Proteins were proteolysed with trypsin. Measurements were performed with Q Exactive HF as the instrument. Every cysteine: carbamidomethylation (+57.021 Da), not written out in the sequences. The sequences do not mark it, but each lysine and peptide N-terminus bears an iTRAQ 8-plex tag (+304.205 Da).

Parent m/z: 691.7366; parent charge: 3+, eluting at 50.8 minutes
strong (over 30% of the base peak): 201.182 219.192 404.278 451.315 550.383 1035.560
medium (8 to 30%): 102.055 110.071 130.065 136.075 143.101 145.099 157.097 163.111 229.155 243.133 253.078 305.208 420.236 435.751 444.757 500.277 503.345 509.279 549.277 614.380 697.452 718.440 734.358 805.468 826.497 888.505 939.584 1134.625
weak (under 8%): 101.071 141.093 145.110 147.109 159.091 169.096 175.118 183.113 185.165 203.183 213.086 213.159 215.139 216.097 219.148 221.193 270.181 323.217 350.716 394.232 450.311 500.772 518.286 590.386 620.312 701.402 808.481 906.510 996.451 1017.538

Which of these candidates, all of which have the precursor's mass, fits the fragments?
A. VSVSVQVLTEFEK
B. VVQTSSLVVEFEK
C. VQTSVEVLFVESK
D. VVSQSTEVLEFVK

Candidate D.

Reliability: 99%
Peak labels:
451.315,y(1)
550.383,y(2)
697.452,y(3)
826.497,y(4)
939.584,y(5)
404.278,b(1)
503.345,b(2)
590.386,b(3)
718.440,b(4)
805.468,b(5)
906.510,b(6)
1035.560,b(7)
1134.625,b(8)
808.481,y(4)-H2O
701.402,b(4)-NH3
888.505,b(6)-H2O
1017.538,b(7)-H2O
185.165,int. VL-CO
213.159,int. VL
215.139,int. LE-CO
216.097,int. SQ
243.133,int. LE
101.071,Q immonium
102.055,E immonium
305.208,whole tag